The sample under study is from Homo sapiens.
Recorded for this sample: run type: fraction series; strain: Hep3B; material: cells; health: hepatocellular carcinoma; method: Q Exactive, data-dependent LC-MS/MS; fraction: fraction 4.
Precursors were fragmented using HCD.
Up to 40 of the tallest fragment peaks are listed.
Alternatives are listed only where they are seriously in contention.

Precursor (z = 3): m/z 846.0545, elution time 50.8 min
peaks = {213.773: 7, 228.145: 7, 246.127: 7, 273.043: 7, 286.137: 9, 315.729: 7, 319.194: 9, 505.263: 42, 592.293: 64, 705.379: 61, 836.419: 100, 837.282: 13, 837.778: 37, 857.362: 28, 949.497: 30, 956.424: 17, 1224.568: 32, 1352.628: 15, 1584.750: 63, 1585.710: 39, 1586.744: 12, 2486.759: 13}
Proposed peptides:
1) (ac)-AEGSDVANAVLDGADC(cam)IMLSGETAK	probable
Modifications: acetylation on the N-terminus and carbamidomethylation on C16; Bonds covered: 10 of 24; Protein: Pyruvate kinase PKM (PKM, P14618); Residues the ladder does not order: A1-A9, L11-D12, G13-A14, D15-C16, G21-E22, T23-K25
Annotation:
DVA internal: 286.137
y3: 319.194
y5: 505.263
y6: 592.293
y7: 705.379
y8: 836.419
b9: 857.362
y9: 949.497
b10: 956.424
y11: 1224.568
y13: 1352.628